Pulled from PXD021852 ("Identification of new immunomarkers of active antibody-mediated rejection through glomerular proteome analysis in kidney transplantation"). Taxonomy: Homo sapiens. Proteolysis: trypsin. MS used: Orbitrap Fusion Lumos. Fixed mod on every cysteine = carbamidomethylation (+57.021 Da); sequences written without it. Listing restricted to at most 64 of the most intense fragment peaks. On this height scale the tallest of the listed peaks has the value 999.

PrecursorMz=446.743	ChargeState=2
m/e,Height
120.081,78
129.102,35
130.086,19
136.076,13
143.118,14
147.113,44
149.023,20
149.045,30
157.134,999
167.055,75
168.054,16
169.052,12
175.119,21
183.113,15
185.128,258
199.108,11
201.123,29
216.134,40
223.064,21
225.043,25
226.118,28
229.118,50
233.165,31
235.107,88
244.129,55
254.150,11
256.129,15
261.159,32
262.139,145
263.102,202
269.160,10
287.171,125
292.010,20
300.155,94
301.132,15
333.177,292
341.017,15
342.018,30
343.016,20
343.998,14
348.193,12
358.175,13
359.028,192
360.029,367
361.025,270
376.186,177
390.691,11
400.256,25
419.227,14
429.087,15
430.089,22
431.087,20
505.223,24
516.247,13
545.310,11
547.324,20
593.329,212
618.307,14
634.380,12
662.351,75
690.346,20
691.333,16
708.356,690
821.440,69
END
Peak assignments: 120.081 immonium F, 129.102 y1-18, 130.086 y1-17, 147.113 y1, 157.134 a2, 185.128 b2, 201.123 int LD-28, 229.118 int LD, 233.165 int FI-28, 235.107 int DF-28, 244.129 y2-18, 261.159 int FI, 262.139 y2, 263.102 int DF, 300.155 b3, 333.177 y3, 376.186 int LDF, 593.329 y5, 690.346 y6-18, 691.333 y6-17, 708.356 y6, 821.440 y7
Sequence: ALDFIAS[Formyl]K (prob. 90%)
Mods: formylation on S7
Formula: C41H65N9O13
Matched intensity: 68%
Bond coverage: 6 of 7
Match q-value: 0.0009
Neutral mass: 891.471 Da
Order taken from the database: F4-I5